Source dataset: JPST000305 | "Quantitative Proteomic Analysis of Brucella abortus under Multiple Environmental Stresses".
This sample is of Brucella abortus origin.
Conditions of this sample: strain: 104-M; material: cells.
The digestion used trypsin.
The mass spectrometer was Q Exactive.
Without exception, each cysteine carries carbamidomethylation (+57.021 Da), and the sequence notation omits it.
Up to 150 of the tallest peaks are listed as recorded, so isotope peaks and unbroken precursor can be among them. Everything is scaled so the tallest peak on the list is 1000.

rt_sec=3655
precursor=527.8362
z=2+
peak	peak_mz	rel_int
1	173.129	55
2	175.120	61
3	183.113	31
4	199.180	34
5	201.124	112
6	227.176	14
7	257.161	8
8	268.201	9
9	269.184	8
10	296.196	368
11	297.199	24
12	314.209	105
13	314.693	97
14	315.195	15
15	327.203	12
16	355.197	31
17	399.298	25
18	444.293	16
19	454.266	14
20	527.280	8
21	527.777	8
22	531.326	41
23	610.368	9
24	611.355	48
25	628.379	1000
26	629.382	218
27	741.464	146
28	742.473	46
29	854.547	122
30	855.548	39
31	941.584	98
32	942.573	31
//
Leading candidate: LSLLPSGLVR, 99%
Mods: none
Molecular formula: C48H87N13O13
Monoisotopic mass: 1053.6546 Da
Bonds covered: 7 of 9
Residues whose order the peaks leave open: G7-V9
Marked peaks: 175.120 = y1 +R; 444.293 = y4 +GLV; 531.326 = y5 +S; 628.379 = y6 +P; 314.693 = y6 2+; 741.464 = y7 +L; 854.547 = y8 +L; 941.584 = y9 +S; 201.124 = b2 +LS; 314.209 = b3 +L; 257.161 = y2-NH3; 610.368 = y6-H2O; 611.355 = y6-NH3; 183.113 = b2-H2O; 296.196 = b3-H2O; 173.129 = a2; 199.180 = int LL-CO; 227.176 = int LL; 355.197 = int LPSG; 454.266 = int PSGLV; 297.199 = b3-H2O M+1; 315.195 = y6 2+ M+1; 629.382 = y6 M+1; 742.473 = y7 M+1; 855.548 = y8 M+1